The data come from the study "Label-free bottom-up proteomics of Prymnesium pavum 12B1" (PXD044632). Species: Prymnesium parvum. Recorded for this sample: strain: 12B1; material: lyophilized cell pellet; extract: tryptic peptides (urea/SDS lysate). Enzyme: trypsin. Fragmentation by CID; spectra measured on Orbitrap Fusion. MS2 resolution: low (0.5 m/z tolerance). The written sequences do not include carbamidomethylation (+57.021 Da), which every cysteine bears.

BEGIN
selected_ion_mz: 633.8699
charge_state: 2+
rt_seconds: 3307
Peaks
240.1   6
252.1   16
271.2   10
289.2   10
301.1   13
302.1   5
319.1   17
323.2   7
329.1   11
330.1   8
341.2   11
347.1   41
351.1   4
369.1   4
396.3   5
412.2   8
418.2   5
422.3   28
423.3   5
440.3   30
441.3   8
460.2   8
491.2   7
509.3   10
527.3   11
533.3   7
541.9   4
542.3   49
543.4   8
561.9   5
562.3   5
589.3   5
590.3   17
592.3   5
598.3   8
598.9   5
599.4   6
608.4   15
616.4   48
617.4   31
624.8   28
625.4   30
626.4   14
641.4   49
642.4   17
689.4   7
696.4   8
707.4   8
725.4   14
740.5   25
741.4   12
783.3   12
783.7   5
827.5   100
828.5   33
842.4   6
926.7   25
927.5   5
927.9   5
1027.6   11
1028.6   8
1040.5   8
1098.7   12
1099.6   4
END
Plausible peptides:
1) APATVSVVPAGAVK (prob. 99%)
Chemical formula: C57H99N15O17 | Error: -7.2 ppm | Cleavages seen: 7 of 13 | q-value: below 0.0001 | Species: Prymnesium parvum | Neutral mass: 1265.725 Da | Residues whose order the peaks leave open: A1-P2, P9-K14
Peak annotations:
* 240.1 = b3+
* 323.2 = b4-H2O+
* 341.2 = b4+
* 412.2 = a5+
* 422.3 = b5-H2O+
* 440.3 = b5+
* 441.3 = b5+ isotope
* 509.3 = b6-H2O+
* 527.3 = b6+
* 542.3 = y6+
* 543.4 = y6+ isotope
* 608.4 = b7-H2O+
* 624.8 = p-H2O++
* 626.4 = b7+
* 641.4 = y7+
* 642.4 = y7+ isotope
* 707.4 = b8-H2O+
* 725.4 = b8+
* 740.5 = y8+
* 741.4 = y8+ isotope
* 827.5 = y9+
* 828.5 = y9+ isotope
* 926.7 = y10+
* 927.5 = y10+ isotope
* 1027.6 = y11+
* 1028.6 = y11+ isotope
* 1098.7 = y12+
* 1099.6 = y12+ isotope